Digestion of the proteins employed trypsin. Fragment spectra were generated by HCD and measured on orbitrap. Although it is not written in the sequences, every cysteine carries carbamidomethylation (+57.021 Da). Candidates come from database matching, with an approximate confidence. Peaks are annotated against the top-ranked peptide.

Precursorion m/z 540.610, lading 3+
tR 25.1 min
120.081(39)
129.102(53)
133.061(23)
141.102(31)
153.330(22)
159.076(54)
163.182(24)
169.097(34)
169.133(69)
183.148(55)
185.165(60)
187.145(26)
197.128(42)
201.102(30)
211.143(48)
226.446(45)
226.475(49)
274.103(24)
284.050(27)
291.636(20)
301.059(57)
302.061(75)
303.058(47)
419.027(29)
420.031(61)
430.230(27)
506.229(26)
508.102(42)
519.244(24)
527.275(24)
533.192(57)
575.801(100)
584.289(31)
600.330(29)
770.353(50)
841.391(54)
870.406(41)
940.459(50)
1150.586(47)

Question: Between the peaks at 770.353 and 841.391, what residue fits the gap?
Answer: The distance between the peaks is 71.038, which fits the residue mass of alanine (A), 71.037.

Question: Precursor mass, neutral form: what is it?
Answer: 1618.808 Da. Working: subtract the proton mass 1.00728 from the m/z, then multiply by 3.

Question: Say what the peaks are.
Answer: 159.076: b(2), 274.103: b(3), 575.801: y(11)(2+), 584.289: y(5), 770.353: y(7), 841.391: y(8), 940.459: y(9), 1150.586: y(11)

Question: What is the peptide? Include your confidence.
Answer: TGDPVPIVAADGSQHR (high)

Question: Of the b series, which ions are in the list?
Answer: b2 and b3.